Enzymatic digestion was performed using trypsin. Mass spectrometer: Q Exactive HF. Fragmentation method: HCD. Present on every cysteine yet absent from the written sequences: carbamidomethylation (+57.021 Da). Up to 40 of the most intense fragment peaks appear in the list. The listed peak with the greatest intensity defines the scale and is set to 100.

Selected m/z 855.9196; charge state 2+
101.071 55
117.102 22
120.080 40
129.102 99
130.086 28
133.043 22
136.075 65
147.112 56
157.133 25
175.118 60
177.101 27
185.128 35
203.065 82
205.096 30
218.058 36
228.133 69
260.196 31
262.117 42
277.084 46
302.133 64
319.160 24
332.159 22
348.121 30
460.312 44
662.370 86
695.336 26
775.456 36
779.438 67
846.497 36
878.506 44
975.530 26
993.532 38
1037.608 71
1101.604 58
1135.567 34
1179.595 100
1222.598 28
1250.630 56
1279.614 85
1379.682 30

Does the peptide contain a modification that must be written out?
Yes, modified as follows: oxidation on M3.

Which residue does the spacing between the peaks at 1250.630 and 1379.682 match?
The interval measures 129.052 and matches glutamate (E), residue mass 129.043.

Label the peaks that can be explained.
175.118 (y1) | 779.438 (y7) | 878.506 (y8) | 993.532 (y9) | 1179.595 (y11) | 1250.630 (y12) | 1379.682 (y13) | 185.128 (b2) | 332.159 (b3) | 975.530 (y9-H2O) | 157.133 (a2) | 348.121 (int(M[Oxidation]EA)) | 136.075 (imm Y)

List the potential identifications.
1) ALM[Oxidation]EAGEDVGLATVYR: 99%

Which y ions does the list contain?
y1, y7, y8, y9, y11, y12 and y13.

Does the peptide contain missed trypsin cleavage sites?
Count: 0.